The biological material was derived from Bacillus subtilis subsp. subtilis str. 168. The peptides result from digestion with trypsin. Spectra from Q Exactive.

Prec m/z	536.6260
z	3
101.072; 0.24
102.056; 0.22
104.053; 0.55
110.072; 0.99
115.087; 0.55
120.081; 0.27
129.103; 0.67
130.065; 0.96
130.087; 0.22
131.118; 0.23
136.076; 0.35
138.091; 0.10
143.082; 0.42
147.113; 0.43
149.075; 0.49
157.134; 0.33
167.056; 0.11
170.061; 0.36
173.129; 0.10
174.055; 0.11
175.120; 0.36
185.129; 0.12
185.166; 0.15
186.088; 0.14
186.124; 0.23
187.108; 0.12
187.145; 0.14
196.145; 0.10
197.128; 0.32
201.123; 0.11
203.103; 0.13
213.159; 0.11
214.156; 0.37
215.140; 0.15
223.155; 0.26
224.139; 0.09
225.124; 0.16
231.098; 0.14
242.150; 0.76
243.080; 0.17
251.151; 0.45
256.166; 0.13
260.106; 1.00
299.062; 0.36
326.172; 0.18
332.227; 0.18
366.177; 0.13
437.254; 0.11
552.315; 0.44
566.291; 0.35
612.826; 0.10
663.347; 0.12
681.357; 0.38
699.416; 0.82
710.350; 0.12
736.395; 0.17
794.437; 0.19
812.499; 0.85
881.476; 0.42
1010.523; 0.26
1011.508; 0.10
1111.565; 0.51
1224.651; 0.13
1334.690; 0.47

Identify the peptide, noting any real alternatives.
AAIQLTESLEGYGKK
Confidence: 99%

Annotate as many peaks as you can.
{"147.113": "y1 +K", "332.227": "y3 +GK", "552.315": "y5 +GY", "681.357": "y6 +E", "794.437": "y7 +L", "881.476": "y8 +S", "1010.523": "y9 +E", "1111.565": "y10 +T", "1224.651": "y11 +L", "612.826": "y11 2+", "143.082": "b2 +AA", "256.166": "b3 +I", "129.103": "y1-H2O", "130.087": "y1-NH3", "663.347": "y6-H2O", "1334.690": "y12-H2O", "115.087": "a2", "101.072": "imm Q", "102.056": "imm E", "136.076": "imm Y"}

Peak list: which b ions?
b2 and b3.

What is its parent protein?
UDP-N-acetylmuramoyl-tripeptide--D-alanyl-D-alanine ligase (murF, P96613), residues 341 to 355.

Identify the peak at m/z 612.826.
The ion at m/z 612.826 is y11 2+, corresponding to the last 11 residues (LTESLEGYGKK), charge 2+.

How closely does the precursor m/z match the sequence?
The expected m/z is 536.6262, making the error -0.3 ppm.